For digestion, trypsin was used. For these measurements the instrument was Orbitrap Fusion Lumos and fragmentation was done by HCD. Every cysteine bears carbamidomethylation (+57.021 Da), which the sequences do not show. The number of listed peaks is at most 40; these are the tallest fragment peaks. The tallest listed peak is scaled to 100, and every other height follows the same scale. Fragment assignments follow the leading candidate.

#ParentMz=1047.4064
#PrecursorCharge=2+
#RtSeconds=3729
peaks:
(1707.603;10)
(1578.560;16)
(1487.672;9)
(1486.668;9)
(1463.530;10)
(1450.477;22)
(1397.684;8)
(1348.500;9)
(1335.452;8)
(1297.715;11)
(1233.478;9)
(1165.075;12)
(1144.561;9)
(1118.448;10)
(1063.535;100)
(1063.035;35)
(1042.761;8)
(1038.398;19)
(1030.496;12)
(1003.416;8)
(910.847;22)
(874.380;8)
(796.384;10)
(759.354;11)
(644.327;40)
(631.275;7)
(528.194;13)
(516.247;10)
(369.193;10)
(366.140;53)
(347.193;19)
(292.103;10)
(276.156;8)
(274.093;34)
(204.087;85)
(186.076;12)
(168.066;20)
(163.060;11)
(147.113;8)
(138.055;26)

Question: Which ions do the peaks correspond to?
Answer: 644.327 y6 | 1450.477 b12 | 910.847 y16++ | 347.193 y3 | 1038.398 p-H2O++ | 1578.560 y14 | 759.354 y7 | 1463.530 y13 | 516.247 b4 | 369.193 b3-H2O | 1707.603 y15 | 1118.448 y10 | 1348.500 y12 | 1233.478 y11 | 147.113 y1 | 1003.416 y9 | 1335.452 b11 | 874.380 y8 | 276.156 y2 | 631.275 b5

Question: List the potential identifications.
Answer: WSLEDDDDDEDDPAEAEK - high, 99%

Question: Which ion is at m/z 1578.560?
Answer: Peak m/z 1578.560 -> y14: the last 14 residues (DDDDDEDDPAEAEK), charge 1+.

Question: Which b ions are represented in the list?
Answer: b4, b5, b11 and b12.

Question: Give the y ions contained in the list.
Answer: y1, y2, y3, y6, y7, y8, y9, y10, y11, y12, y13, y14, y15 and y16.